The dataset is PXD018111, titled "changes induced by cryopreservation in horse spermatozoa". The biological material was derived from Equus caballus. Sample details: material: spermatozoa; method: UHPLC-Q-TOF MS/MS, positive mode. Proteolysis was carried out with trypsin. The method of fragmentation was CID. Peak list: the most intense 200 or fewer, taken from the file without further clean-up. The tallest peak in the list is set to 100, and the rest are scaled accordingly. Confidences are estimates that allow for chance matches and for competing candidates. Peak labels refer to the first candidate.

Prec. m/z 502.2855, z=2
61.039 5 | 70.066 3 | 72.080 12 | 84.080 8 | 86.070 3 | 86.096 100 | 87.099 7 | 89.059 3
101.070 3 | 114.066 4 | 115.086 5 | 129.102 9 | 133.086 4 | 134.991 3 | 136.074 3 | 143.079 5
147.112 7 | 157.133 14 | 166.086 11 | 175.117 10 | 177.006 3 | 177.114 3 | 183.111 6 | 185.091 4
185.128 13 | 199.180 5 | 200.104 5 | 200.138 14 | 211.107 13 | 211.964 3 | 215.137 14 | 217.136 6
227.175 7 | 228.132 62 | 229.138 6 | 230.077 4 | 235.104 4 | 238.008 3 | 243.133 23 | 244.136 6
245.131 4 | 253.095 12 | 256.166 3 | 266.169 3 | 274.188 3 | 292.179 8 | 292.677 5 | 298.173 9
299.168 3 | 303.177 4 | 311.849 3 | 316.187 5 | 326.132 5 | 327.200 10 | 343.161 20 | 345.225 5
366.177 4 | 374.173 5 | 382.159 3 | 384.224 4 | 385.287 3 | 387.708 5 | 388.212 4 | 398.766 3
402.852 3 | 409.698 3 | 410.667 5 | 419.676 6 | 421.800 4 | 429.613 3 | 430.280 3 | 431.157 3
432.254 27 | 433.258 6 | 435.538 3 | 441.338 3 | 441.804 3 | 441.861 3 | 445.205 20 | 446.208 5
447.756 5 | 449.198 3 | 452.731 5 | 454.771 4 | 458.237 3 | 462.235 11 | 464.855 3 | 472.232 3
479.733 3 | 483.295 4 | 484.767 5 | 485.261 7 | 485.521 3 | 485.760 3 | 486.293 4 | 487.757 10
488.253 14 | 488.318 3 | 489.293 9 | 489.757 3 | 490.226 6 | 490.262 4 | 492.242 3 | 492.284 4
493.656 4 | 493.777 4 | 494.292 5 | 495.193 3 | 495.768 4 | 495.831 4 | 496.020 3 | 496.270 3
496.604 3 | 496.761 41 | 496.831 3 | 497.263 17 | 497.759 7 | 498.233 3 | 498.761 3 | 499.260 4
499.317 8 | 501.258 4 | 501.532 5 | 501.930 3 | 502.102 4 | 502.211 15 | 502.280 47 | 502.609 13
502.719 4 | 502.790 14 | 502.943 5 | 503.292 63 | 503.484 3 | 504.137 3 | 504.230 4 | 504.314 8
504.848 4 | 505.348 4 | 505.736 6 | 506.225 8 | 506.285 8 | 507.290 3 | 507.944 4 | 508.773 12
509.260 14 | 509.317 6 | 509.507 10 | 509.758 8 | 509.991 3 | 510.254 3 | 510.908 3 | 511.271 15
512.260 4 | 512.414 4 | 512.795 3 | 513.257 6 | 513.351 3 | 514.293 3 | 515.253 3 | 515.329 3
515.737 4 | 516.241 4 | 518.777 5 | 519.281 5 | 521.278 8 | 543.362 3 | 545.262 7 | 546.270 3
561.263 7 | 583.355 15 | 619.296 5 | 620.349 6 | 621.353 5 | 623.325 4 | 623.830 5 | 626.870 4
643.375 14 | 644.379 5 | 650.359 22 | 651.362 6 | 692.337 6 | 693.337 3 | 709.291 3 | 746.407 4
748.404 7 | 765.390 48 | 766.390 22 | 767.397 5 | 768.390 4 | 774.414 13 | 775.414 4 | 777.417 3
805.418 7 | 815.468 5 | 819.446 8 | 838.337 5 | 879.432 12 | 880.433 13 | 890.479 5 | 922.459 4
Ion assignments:
175.117 y1 +R
303.177 y2 +Q
521.278 y4 +FA
620.349 y5 +V
748.404 y6 +Q
819.446 y7 +A
890.479 y8 +A
185.128 b2 +IA
256.166 b3 +A
384.224 b4 +Q
483.295 b5 +V
157.133 a2
493.777 prec-NH3^2
72.080 imm. V
86.096 imm. L/I
101.070 imm. Q
87.099 imm. L/I+i
Candidate peptides:
1. IAAQVFAQR - confident
Modified residues: none
Share of listed intensity explained: 14%
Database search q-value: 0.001
Protein match: Radial spoke head 3 (RSPH3, F7D4W4)
Location: 421-429
Taxon: Equus caballus
Residues the ladder does not order: F6-A7